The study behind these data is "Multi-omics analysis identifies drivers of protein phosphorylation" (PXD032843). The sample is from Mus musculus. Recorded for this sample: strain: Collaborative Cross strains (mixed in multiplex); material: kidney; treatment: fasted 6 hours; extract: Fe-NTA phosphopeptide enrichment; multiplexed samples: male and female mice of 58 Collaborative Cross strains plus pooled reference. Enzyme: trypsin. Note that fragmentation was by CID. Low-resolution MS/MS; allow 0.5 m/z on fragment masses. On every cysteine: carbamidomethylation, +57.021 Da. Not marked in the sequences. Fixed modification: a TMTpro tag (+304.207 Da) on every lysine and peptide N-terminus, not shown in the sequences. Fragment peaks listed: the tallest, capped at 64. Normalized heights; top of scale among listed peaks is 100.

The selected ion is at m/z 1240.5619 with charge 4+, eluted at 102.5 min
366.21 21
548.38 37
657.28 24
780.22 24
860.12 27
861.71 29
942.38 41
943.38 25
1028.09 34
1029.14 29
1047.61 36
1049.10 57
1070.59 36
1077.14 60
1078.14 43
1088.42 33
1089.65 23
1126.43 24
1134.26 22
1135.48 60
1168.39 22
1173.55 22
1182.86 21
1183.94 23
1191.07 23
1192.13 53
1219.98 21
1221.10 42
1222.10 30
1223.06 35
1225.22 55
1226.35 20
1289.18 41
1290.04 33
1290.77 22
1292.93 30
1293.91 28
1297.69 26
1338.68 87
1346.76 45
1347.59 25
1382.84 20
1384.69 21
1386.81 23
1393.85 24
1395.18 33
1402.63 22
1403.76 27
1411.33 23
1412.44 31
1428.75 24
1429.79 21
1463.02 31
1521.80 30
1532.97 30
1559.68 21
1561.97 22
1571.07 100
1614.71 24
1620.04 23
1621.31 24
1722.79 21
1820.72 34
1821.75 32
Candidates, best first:
* SSTTTCPEQDFYVGNFEDPVLDGPPQDDLS[+79.9663]HPGDYENK | probable, 90%
PTMs: phosphorylation on S30 | Theoretical neutral mass: 4958.2039 Da | Precursor mass error: +2.9 ppm | Intensity explained: 28% | Protein match: Rho GTPase-activating protein 24 (Arhgap24, Q8C4V1) | Protein positions: 572-609 | Taxon: Mus musculus | Neutral mass: 4958.218 Da
Ions assigned: [(860.12, "y20^3"), (942.38, "b6"), (943.38, "b6 iso1"), (1028.09, "y16-H3PO4^2 or y24^3"), (1047.61, "y25^3 or y26-H3PO4^3"), (1077.14, "y16^2"), (1126.43, "y7"), (1168.39, "b8"), (1183.94, "y28^3"), (1191.07, "y18^2"), (1289.18, "y20^2"), (1297.69, "y21-H3PO4^2"), (1346.76, "y21^2 or b21^2"), (1395.18, "b22-H2O^2"), (1411.33, "y22^2"), (1620.04, "y26^2"), (1820.72, "b13"), (1821.75, "b13 iso1")]